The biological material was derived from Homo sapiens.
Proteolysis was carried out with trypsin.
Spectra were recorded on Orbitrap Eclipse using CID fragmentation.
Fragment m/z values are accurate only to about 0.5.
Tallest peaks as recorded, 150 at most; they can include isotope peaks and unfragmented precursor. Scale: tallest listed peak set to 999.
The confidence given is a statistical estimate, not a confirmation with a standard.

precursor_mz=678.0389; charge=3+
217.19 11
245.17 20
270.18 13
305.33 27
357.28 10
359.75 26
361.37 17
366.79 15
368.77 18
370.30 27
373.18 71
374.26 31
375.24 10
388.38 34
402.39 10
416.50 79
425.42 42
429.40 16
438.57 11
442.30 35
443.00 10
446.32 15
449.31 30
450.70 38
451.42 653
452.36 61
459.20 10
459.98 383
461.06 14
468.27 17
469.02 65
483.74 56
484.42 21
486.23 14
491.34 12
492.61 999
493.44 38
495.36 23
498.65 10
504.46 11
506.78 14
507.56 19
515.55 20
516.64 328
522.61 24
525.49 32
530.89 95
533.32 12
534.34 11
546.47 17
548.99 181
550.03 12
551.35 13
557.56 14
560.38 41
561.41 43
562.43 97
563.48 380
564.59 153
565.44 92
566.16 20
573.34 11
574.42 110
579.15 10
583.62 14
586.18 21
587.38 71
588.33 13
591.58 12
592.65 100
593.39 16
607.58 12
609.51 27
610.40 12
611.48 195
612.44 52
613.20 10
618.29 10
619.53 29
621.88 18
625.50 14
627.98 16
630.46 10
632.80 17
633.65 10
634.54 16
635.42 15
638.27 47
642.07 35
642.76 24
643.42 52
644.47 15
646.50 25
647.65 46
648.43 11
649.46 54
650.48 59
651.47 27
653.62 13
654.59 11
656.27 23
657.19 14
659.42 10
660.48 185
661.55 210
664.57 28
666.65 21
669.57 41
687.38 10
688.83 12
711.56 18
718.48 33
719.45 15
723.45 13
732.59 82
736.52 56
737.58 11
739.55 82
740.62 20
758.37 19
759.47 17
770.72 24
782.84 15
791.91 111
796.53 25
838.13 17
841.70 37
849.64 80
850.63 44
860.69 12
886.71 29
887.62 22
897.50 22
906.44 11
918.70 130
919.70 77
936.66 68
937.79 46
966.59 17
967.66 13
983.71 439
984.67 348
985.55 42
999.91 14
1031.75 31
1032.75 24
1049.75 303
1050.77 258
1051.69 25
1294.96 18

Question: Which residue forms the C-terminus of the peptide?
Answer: Lysine, K.

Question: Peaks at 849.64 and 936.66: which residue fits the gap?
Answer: The gap is 87.02, which matches serine (S), residue mass 87.03.

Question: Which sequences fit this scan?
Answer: [TMTpro]-TNESISLPFQC[Carbamidomethyl]K[TMTpro] (secure)

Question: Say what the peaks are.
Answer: 492.61 (y(5) 2+ or a(2)), 451.42 (y(1)), 983.71 (y(5)), 459.98 (b(6)-H2O 2+), 984.67 (y(5) isotope), 516.64 (b(7)-H2O 2+), 1049.75 (b(7)), 611.48 (y(2)), 548.99 (y(6) 2+), 918.70 (b(6)-H2O), 592.65 (y(7) 2+), 739.55 (y(3)), 849.64 (b(5)), 919.70 (b(6)-H2O isotope), 936.66 (b(6)), 469.02 (b(6) 2+), 452.36 (y(1) isotope), 736.52 (b(4)), 649.46 (b(3)), 612.44 (y(2) isotope), 937.79 (b(6) isotope), 850.63 (b(5) isotope), 718.48 (b(4)-H2O), 525.49 (b(7) 2+), 1031.75 (b(7)-H2O), 886.71 (y(4)), 370.30 (y(3) 2+), 1032.75 (b(7)-H2O isotope), 740.62 (y(3) isotope), 719.45 (b(4)-H2O isotope), 737.58 (b(4) isotope)

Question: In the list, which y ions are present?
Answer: y1, y2, y3, y4, y5, y6 and y7.

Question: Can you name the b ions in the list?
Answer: b3, b4, b5, b6 and b7.